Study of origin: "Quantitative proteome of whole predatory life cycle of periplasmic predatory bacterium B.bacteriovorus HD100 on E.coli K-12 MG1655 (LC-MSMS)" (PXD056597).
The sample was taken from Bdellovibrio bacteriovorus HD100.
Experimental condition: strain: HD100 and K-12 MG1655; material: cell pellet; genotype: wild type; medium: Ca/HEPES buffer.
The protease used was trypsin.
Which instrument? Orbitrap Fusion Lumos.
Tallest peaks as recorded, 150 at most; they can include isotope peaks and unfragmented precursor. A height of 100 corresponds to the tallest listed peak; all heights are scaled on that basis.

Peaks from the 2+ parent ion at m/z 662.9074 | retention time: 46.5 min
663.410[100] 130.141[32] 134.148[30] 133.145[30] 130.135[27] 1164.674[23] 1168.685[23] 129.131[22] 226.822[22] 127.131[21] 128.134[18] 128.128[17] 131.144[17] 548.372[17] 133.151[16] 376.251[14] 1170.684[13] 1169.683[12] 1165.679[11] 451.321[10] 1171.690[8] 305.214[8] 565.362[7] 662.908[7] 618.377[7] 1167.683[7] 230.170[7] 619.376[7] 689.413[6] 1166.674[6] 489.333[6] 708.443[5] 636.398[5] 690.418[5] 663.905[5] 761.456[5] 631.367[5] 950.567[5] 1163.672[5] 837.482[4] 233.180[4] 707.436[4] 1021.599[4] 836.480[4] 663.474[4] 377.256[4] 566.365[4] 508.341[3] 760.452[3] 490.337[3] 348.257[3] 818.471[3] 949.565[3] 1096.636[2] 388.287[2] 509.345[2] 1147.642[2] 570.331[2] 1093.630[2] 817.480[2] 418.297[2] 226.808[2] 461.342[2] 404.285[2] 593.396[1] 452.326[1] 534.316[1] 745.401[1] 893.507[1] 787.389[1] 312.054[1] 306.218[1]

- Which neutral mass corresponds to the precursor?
  1323.800 Da [(m/z − 1.00728) × 2].

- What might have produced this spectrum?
  (tmtpro)-AIEAAGGK(tmtpro), probability 85%; (tmtpro)-ALEAAGGK(tmtpro), probability 10%

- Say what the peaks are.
  451.321 y1 +K(tmtpro), 508.341 y2 +G, 565.362 y3 +G, 636.398 y4 +A, 707.436 y5 +A, 836.480 y6 +E, 949.565 y7 +I, 376.251 b1 +(tmtpro)-A, 489.333 b2 +I, 618.377 b3 +E, 689.413 b4 +A, 760.452 b5 +A, 817.480 b6 +G, 818.471 y6-H2O, 348.257 a1, 461.342 a2, 662.908 parent++, 305.214 cleaved tag, 127.131 tag reporter, 128.128 tag reporter, 128.134 tag reporter, 129.131 tag reporter, 130.135 tag reporter, 130.141 tag reporter, 131.144 tag reporter, 133.145 tag reporter, 133.151 tag reporter, 134.148 tag reporter, 306.218 cleaved tag iso1, 377.256 b1 iso1, 452.326 y1 iso1, 490.337 b2 iso1, 509.345 y2 iso1, 566.365 y3 iso1, 690.418 b4 iso1

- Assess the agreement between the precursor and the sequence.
  Calculation gives m/z 662.9076, hence an error of -0.4 ppm.

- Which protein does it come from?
  Large ribosomal subunit protein uL15 (rplO, Q6MJ31), residues 133 to 140.

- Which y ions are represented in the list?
  y1, y2, y3, y4, y5, y6 and y7.